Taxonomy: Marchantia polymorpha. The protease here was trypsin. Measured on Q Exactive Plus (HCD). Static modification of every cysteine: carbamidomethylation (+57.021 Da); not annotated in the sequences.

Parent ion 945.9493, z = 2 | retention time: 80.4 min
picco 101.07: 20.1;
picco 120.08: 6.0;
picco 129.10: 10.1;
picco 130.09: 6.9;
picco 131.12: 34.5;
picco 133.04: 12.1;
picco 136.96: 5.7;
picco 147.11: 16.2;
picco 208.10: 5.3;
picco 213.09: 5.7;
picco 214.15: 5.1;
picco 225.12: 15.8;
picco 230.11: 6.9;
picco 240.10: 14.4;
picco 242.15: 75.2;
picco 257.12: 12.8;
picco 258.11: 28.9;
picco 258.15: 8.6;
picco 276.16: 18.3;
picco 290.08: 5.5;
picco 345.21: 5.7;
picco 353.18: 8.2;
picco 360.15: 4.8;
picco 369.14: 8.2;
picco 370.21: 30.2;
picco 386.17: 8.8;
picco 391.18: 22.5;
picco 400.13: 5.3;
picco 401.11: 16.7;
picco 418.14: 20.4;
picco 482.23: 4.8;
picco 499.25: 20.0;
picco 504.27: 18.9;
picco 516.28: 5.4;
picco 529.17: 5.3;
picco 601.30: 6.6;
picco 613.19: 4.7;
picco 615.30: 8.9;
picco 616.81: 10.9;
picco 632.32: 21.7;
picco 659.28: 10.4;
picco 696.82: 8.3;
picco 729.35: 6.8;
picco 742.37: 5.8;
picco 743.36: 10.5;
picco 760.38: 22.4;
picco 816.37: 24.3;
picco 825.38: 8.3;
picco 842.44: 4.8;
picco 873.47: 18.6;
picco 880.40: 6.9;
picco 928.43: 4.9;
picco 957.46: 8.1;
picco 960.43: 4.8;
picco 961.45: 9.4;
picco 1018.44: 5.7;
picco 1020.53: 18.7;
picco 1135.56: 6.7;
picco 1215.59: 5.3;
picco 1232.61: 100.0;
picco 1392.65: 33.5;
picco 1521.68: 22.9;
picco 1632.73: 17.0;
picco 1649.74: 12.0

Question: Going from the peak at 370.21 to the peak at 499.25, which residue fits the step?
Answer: It works out to 129.04, which fits glutamate (E) (residue mass 129.04).

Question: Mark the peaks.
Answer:
1232.61: y10
242.15: b2
1392.65: y11
370.21: b3
258.11: internal QE
816.37: y13-H2O²⁺
1521.68: y12
391.18: y3
760.38: y6
632.32: y5
418.14: internal QEC
101.07: imm Q
499.25: b4
504.27: y4
1020.53: y8
873.47: y7
276.16: y2
1632.73: y13-NH3
147.11: y1
225.12: b2-NH3
240.10: internal QE-H2O
257.12: internal QQ
133.04: imm C(cam)
1649.74: y13
616.81: y10²⁺
743.36: y6-NH3
659.28: b5
129.10: y1-H2O
615.30: y5-NH3
386.17: internal QQE
258.15: y2-H2O
696.82: y11²⁺
353.18: b3-NH3
880.40: y14-H2O²⁺
230.11: internal QE-CO
130.09: y1-NH3
729.35: internal PDFLQQ
1135.56: y9
601.30: internal PDFLQ
120.08: imm F
742.37: y6-H2O
1018.44: b8
213.09: internal PD
290.08: internal EC
1215.59: y10-NH3
400.13: internal QEC-H2O
214.15: a2
482.23: b4-NH3
360.15: internal PDF

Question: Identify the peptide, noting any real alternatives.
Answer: LQQECPDFLQQLDEK (99%)